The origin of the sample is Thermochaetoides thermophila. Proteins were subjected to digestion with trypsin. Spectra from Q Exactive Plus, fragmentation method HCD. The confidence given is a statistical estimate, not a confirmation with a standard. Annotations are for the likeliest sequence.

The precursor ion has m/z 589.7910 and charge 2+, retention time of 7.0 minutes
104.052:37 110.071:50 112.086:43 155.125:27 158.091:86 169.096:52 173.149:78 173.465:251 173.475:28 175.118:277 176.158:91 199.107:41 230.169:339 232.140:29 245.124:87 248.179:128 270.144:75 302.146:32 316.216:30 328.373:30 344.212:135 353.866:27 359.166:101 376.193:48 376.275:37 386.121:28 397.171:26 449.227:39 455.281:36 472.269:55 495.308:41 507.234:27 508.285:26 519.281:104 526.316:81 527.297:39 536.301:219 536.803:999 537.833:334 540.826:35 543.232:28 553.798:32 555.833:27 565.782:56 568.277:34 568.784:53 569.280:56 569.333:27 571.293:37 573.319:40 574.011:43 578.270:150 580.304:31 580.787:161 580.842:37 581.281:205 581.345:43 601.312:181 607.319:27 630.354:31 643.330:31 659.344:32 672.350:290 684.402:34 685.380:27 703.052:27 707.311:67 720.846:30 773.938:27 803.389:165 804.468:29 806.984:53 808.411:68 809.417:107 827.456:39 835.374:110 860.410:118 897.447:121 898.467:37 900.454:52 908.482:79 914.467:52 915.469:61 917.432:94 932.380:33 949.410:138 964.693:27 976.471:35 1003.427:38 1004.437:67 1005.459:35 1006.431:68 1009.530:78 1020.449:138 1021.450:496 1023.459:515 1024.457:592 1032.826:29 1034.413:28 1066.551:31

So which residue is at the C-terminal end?
Arginine, i.e. R.

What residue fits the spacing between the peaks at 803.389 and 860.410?
Delta = 57.021; match: glycine (G) (residue mass 57.021).

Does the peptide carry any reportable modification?
Yes - a TMT 6/10/11-plex tag on the N-terminus.

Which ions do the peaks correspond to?
175.118 y1 +R, 376.193 y4 +GGS, 507.234 y5 +M, 578.270 y6 +A, 707.311 y7 +E, 835.374 y8 +Q, 344.212 b1 +[TMT6plex]-N, 472.269 b2 +Q, 601.312 b3 +E, 672.350 b4 +A, 803.389 b5 +M, 860.410 b6 +G, 917.432 b7 +G, 158.091 y1-NH3, 245.124 y2-NH3, 302.146 y3-NH3, 359.166 y4-NH3, 316.216 a1, 573.319 a3, 580.787 prec-H2O++, 581.281 prec-NH3++, 104.052 Imm-M, 112.086 Imm-R-NH3, 230.169 intact tag

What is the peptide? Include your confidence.
[TMT6plex]-NQEAMGGSR
Estimated confidence: 0.99